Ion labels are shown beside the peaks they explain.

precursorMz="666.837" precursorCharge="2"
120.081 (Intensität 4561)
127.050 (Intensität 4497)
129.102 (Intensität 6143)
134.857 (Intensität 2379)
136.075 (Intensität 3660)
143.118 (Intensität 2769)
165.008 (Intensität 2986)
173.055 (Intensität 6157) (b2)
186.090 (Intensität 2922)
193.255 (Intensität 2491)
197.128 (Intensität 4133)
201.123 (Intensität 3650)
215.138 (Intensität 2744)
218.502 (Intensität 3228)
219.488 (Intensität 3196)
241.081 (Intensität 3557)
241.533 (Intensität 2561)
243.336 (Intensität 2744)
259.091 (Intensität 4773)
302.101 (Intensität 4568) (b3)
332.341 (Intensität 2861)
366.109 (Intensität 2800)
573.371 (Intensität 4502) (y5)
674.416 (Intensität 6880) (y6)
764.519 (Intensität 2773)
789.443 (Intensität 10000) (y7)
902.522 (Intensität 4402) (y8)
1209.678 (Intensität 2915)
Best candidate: GDEELDTLIRAT
Certainty: 0.99
Formula: C55H93N15O23
Matched intensity: 33%
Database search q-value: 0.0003
Peptide ends: one end was not made by the enzyme
Order not fixed by the main ion series: G1-D2, L8-T12

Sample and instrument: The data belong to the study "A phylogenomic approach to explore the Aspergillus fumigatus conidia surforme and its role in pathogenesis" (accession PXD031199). Sample details: material: conidial surface peptides (trypsin shaving); medium: potato dextrose agar. Proteolysis: trypsin. Spectra were acquired on Q Exactive HF.